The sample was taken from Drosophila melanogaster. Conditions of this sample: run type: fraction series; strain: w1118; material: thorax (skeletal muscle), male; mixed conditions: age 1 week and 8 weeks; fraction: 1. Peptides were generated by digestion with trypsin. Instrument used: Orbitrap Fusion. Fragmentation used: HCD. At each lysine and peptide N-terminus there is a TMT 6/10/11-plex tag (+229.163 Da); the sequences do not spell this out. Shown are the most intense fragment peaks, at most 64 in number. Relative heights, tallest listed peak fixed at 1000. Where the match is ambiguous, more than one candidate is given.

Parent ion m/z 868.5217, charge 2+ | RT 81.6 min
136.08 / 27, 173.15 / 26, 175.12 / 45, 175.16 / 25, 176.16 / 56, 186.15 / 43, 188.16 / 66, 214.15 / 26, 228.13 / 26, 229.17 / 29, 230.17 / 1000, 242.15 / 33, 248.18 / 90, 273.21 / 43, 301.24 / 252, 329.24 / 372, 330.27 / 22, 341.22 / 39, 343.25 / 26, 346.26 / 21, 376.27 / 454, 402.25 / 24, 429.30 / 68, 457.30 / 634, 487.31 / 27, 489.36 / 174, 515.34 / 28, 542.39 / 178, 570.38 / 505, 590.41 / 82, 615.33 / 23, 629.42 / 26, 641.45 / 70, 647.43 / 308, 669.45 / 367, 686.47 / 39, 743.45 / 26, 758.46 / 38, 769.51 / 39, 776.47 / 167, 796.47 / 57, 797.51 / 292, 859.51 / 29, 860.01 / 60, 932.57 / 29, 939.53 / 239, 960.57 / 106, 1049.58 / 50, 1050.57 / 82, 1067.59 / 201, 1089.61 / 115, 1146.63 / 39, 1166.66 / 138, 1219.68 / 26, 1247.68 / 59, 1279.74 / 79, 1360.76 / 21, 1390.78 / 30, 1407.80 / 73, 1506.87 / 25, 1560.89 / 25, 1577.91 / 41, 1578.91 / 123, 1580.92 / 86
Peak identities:
m/z 376.27: y_1+ +K
m/z 489.36: y_2+ +L
m/z 590.41: y_3+ +T
m/z 647.43: y_4+ +G
m/z 776.47: y_5+ +E
m/z 939.53: y_6+ +Y
m/z 1067.59: y_7+ +Q
m/z 1166.66: y_8+ +V
m/z 1279.74: y_9+ +L
m/z 1407.80: y_10+ +Q
m/z 329.24: b_1+ +V
m/z 457.30: b_2+ +Q
m/z 570.38: b_3+ +L
m/z 669.45: b_4+ +V
m/z 797.51: b_5+ +Q
m/z 960.57: b_6+ +Y
m/z 1089.61: b_7+ +E
m/z 1146.63: b_8+ +G
m/z 1247.68: b_9+ +T
m/z 1360.76: b_10+ +L
m/z 629.42: y_4-H2O+
m/z 758.46: y_5-H2O+
m/z 1049.58: y_7-H2O+
m/z 1050.57: y_7-NH3+
m/z 1390.78: y_10-NH3+
m/z 301.24: a_1+
m/z 429.30: a_2+
m/z 542.39: a_3+
m/z 641.45: a_4+
m/z 769.51: a_5+
m/z 932.57: a_6+
m/z 1219.68: a_9+
m/z 859.51: prec-H2O++
m/z 860.01: prec-NH3++
m/z 214.15: internal-QL-CO
m/z 228.13: internal-VQ
m/z 242.15: internal-QL
m/z 341.22: internal-QLV
m/z 136.08: immonium Y
m/z 230.17: whole tag
Interpretation: VQLVQYEGTLK
Confidence: firm
Mods: only the fixed ones
Monoisotopic mass: 1735.0286 Da
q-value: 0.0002
Species: Drosophila melanogaster
Residues whose order the peaks leave open: none